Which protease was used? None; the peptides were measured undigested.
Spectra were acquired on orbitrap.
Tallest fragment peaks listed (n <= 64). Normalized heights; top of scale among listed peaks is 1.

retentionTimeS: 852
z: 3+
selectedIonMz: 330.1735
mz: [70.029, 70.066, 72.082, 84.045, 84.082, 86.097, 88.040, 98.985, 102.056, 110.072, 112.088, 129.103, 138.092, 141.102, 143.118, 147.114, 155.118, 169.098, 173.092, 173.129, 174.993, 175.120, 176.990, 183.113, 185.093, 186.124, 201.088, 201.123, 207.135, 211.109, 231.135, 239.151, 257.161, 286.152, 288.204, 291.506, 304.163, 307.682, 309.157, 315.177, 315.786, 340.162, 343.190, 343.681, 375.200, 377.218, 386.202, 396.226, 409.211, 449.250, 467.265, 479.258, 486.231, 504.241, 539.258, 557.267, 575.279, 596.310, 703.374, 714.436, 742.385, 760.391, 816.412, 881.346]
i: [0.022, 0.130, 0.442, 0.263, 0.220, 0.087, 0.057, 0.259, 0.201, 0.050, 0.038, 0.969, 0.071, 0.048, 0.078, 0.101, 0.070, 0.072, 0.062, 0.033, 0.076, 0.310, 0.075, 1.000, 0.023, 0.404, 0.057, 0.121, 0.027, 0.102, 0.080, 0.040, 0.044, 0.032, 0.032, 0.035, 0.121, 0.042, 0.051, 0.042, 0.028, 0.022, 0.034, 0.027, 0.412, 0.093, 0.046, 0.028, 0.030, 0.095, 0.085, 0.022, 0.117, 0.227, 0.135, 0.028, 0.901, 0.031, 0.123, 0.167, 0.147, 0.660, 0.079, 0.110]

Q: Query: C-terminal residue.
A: Arginine (R)

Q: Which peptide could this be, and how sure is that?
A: EVGKAEAER
Match confidence: very high

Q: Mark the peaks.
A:
72.08 immonium V
84.05 immonium E-H2O
84.08 immonium K-NH3
102.06 a1
112.09 immonium R-NH3
173.09 internal AE-CO
175.12 y1
186.12 internal GK
201.09 internal AE
201.12 a2
211.11 b2-H2O
257.16 internal GKA
286.15 y2-H2O
304.16 y2
343.19 y6-H2O^2+
343.68 y6-NH3^2+
375.20 y3
386.20 internal GKAE
396.23 b4-H2O
467.27 b5-H2O
486.23 y4-H2O
504.24 y4
557.27 y5-H2O
575.28 y5
596.31 b6-H2O
703.37 y6
742.39 y7-H2O
760.39 y7

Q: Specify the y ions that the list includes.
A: y1, y2, y3, y4, y5, y6 and y7.

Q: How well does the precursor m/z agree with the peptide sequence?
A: Since the calculated m/z is 330.1735, the error works out to +0.1 ppm.

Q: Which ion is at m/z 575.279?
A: The annotation at m/z 575.279 is y5, which stands for the last 5 residues (AEAER), charge 1+.

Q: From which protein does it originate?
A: Fanconi anemia group F protein (FANCF, Q9NPI8), residues 176 to 184.